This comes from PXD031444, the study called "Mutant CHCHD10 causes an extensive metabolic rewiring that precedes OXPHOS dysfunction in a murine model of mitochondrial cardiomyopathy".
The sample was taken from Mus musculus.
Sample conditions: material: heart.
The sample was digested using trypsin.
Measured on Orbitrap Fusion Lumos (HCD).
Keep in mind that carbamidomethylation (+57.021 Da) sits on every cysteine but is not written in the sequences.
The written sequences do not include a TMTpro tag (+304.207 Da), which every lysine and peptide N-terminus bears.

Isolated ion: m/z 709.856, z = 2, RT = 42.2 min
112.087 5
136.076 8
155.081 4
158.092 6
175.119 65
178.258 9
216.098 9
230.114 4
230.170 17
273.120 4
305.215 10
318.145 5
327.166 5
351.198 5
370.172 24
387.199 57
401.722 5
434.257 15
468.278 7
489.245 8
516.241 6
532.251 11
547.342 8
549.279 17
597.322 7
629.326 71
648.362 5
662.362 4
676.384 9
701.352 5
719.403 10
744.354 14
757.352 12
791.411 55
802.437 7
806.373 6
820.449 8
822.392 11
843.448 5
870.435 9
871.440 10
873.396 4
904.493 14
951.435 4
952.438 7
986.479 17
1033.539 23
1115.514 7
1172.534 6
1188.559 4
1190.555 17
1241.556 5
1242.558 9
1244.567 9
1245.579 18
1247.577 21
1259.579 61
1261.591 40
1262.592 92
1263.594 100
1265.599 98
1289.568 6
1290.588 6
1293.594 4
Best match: YECLPGYGR
Conf.: 0.90
Not ruled out: none
Chemical formula: C57[13C]7H96N14[15N]2O18S; Intensity explained: 15%; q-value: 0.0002; Observed mass: 1417.697 Da; Stretches of unproven order: P5-G8
Matched peaks:
m/z 112.087: imm. R-NH3
m/z 136.076: imm. Y
m/z 158.092: y1-NH3
m/z 175.119: y1
m/z 305.215: intact tag
m/z 468.278: b1
m/z 532.251: y5-NH3
m/z 549.279: y5
m/z 597.322: b2
m/z 662.362: y6
m/z 757.352: b3
m/z 822.392: y7
m/z 870.435: b4
m/z 951.435: y8
Probable second peptide in the scan: ELEDIEPDR (2+, m/z 710.36): y3 387.199, y4 516.241, b2 547.342, y5 629.326, b3 676.384, y6 744.354, b4 791.411, y7 873.396, b5 904.493, y8 986.479, b6 1033.539